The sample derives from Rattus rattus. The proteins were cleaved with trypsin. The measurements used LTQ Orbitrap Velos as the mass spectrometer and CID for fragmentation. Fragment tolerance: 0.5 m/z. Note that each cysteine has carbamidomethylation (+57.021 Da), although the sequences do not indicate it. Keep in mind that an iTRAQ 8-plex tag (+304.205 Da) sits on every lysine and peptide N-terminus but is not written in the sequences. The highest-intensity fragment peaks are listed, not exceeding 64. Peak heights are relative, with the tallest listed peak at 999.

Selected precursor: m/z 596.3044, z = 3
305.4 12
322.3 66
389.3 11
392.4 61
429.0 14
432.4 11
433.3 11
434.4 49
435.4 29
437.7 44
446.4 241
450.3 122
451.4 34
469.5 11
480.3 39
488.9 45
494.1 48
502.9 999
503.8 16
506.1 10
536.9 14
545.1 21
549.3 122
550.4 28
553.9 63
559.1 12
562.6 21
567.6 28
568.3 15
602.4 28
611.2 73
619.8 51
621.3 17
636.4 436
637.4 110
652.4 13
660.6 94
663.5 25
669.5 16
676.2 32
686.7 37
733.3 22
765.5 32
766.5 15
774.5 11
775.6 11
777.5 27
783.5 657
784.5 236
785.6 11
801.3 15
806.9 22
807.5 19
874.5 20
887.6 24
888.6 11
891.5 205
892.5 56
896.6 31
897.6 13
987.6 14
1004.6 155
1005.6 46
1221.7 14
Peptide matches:
1. EDNNNLFSVQFR, probability 0.99
Molecular formula: C71[13C]7H119N22[15N]O25
Calculated mass: 1785.8953 Da
Matched intensity: 82%
Backbone bonds with an ion: 9 of 11
Source protein: Presequence protease, mitochondrial (Pitrm1, A0A0G2K6D5)
Residues: 81-92
Order not shown by the fragments: D2-N3, S8-V9
Identified fragments: b6++ 502.9; y6 783.5; y5 636.4; b5++ 446.4; y6 isotope 784.5; b5 891.5; b6 1004.6; y3 450.3; b2 or y4 549.3; y5 isotope 637.4; b9-H2O++ 660.6; y2 322.3; y9-H2O++ 553.9; y6++ 392.4; b5 isotope 892.5; b1 434.4; b6 isotope 1005.6; y3 isotope 451.4; y6-H2O 765.5; y7 896.6; b4 777.5; b3 663.5; b11++ 806.9; b5-NH3 874.5; y6-H2O isotope 766.5; y7 isotope 897.6